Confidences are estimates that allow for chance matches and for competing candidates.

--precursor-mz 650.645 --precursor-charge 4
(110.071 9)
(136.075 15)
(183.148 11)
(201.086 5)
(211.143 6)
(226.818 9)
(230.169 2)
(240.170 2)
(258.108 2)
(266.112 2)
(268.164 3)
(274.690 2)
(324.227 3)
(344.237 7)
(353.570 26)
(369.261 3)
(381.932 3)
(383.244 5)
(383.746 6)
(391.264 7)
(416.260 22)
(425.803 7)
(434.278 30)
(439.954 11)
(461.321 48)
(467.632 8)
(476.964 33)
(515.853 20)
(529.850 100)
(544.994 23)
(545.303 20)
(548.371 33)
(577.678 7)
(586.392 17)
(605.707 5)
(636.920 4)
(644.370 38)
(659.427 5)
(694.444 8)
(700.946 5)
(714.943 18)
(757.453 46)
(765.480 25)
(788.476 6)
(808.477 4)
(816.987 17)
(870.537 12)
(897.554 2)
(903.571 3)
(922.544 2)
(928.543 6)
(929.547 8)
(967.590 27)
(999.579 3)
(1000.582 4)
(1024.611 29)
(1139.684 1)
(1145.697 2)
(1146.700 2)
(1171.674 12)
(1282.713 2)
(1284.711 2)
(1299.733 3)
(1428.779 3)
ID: [+304.2071]-K[+304.2071]LAHIEQFGPILVEGLAR (near certain, 99%)
Molecular formula: C108[13C]14H201N27[15N]4O30 | Monoisotopic mass: 2598.5507 Da | Backbone bonds with an ion: 14 of 17 | Protein's organism: Bdellovibrio bacteriovorus | Order not shown by the fragments: G15-R18
Interpreted peaks:
110.071,imm. H
183.148,PI-CO internal
211.143,PI internal
258.108,EQ internal
268.164,GPI internal
324.227,PIL internal
353.570,b4+++
369.261,b1++
391.264,b5+++
416.260,y4+
425.803,b2++
434.278,b6+++
461.321,b3++
476.964,b7+++
529.850,b4++
544.994,b9+++
545.303,y5+
586.392,b5++
644.370,y6+
714.943,b7++
757.453,y7+
788.476,b8++
808.477,b9-NH3++
816.987,b9++
870.537,y8+
967.590,y9+
1024.611,y10+
1171.674,y11+
1282.713,y12-NH3+
1299.733,y12+
1428.779,y13+
Looks chimeric with: [+304.2071]-LLYAYAEATVPK[+304.2071]/3 at m/z 649.72, with y2+ 548.371, b3+ 694.444, b4+ 765.480, b5+ 928.543, b6+ 999.579

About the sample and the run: The biological material was derived from Bdellovibrio bacteriovorus HD100. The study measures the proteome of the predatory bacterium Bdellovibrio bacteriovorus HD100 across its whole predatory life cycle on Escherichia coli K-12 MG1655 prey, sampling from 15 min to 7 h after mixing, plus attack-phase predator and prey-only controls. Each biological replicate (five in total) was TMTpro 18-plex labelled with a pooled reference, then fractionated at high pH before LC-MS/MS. Recorded for this sample: strain: HD100 and K-12 MG1655; material: cell pellet; genotype: wild type; medium: Ca/HEPES buffer. Digestion enzyme: trypsin. Source instrument: Orbitrap Fusion Lumos.